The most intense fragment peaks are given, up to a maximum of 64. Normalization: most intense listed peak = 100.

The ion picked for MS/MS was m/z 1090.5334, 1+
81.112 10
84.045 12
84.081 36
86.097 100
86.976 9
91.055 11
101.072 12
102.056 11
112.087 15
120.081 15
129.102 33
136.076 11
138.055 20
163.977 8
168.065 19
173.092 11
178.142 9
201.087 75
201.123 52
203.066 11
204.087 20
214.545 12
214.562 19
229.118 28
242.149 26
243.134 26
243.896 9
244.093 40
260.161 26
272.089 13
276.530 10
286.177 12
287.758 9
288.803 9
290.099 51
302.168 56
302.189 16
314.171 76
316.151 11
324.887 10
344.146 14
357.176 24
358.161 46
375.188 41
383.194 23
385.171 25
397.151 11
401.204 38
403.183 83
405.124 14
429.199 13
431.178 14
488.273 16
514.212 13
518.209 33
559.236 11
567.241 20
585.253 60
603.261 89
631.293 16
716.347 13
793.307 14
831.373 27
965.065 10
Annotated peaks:
mz,ion
260.161,y2
375.188,y3
488.273,y4
201.087,b2
314.171,b3
401.204,b4
603.261,b6
716.347,b7
831.373,b8
242.149,y2-H2O
357.176,y3-H2O
585.253,b6-H2O
173.092,a2
286.177,a3
272.089,SSD-H2O internal
290.099,SSD internal
316.151,SDI internal
344.146,DID internal
403.183,ISSD internal
431.178,SDID internal
84.045,imm. E-H2O
86.097,imm. L/I
101.072,imm. Q
102.056,imm. E
Candidate sequences: {"AEISSDIDQL": "secure"}
Modified residues: none
Calculated monoisotopic mass: 1089.5190 Da
Precursor mass error: +6.5 ppm
Share of listed intensity explained: 53%
Bond coverage: 6 of 9
From protein: Peroxisome proliferator-activated receptor gamma (PPARG, P37231)
Residues: 223-232
Species: Homo sapiens
Observed mass: 1089.526 Da
Residues whose order the peaks leave open: A1-E2, S5-D6, Q9-L10

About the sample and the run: Sample species: Homo sapiens. The study examines how knocking out single genes of the HLA class I antigen processing and presentation machinery (B2M, TAP1, TAP2, TAPBP, IRF2, PDIA3, ERAP1, GANAB, SPPL3, CANX, CALR) in isogenic HAP1 cells changes the presented immunopeptidome compared with wild type cells. Three biological replicates per clone were immunoprecipitated for HLA-I peptides and measured by DDA and DIA, alongside shotgun proteomics. Sample details: strain: HAP1; material: cultured cells; extract: HLA class I immunopeptides (W6/32 immunoprecipitation). Digestion protocol: none (no protease). Instrument: Q Exactive HF; fragmentation: HCD.